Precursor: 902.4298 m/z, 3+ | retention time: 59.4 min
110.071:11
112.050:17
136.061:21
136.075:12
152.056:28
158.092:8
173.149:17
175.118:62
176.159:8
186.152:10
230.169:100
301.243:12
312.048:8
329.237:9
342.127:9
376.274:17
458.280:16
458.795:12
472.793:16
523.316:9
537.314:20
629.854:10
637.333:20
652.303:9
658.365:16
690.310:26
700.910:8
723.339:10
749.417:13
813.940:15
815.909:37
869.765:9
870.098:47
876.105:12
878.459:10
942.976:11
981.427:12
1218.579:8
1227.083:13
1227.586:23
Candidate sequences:
- [+229.1629]-VEK[+229.1629]EEAGGGIS[+79.9663]EEEAAQYDR	99%
Modifications: a TMT 6/10/11-plex tag on the N-terminus, a TMT 6/10/11-plex tag on K3 and phosphorylation on S11; Formula: C105[13C]8H180N27[15N]2O45P; Monoisotopic mass: 2704.2635 Da; Share of listed intensity explained: 51%; Backbone bonds with an ion: 10 of 19; From protein: SUMO-activating enzyme subunit 1 (SAE1, Q9UBE0); Protein positions: 2-21; Measured neutral mass: 2704.268 Da
What each peak is: 175.118 y(1); 652.303 y(5); 723.339 y(6); 981.427 y(8); 329.237 b(1); 458.280 b(2); 472.793 b(4)(2+); 537.314 b(5)(2+); 629.854 b(8)(2+); 658.365 b(9)(2+); 158.092 y(1)-17; 749.417 b(11)-98(2+); 813.940 b(12)-98(2+); 878.459 b(13)-98(2+); 942.976 b(14)-98(2+); 301.243 a(1); 869.765 p-98(3+); 136.075 Imm-Y; 230.169 cleaved tag

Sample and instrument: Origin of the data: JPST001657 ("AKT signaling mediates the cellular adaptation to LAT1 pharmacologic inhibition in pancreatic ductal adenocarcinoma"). organism=Homo sapiens. The peptides result from digestion with trypsin. Data were collected on Q Exactive.